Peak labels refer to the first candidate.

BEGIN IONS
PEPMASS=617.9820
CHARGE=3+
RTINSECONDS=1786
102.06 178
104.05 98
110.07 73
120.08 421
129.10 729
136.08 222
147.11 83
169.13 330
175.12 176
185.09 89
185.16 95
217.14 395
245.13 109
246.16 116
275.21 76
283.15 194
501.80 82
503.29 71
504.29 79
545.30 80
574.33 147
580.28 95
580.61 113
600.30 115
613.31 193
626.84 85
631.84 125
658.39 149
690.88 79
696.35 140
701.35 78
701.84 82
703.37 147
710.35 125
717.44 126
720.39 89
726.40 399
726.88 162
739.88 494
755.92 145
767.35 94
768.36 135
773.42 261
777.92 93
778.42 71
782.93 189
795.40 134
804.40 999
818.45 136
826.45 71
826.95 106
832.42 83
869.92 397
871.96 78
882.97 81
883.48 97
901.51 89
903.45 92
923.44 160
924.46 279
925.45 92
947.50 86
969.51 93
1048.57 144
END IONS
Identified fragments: 175.12 (y(1) +R), 246.16 (y(2) +A), 501.80 (y(8)^2+), 631.84 (y(10)^2+ +ME), 696.35 (y(11)^2+ +E), 739.88 (y(12)^2+ +S), 804.40 (y(13)^2+ +E), 869.92 (y(14)^2+ +M), 580.28 (y(14)^3+), 245.13 (b(2) +LM), 795.40 (y(13)-H2O^2+), 217.14 (a(2)), 102.06 (Imm-E), 104.05 (Imm-M), 580.61 (y(14)^3+ M+1)
Ranking:
* LMESEMEKLVRMEAR | 99%
Chemical formula: C76H134N22O25S3
Calculated monoisotopic mass: 1850.9053 Da
Precursor mass error: +10.2 ppm
Share of listed intensity explained: 34%
Protein: Chaperone protein ClpB (clpB, A0A8S0WGE1)
Location: 554-568
Measured neutral mass: 1850.924 Da
Further peaks fit a co-eluting peptide: RANAAEIEQLRQAIAEEAEKAR, charge 4, m/z 617.58; its peaks: 503.29 (y(4)), 574.33 (y(5)), 613.31 (b(6)), 726.40 (b(7)), 832.42 (y(7))

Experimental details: The sample was sourced from Acididesulfobacillus acetoxydans. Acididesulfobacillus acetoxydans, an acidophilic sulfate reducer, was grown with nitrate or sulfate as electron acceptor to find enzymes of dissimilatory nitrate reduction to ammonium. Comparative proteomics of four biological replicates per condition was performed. The protease here was trypsin. Recorded with HCD fragmentation (instrument: Orbitrap Exploris 480).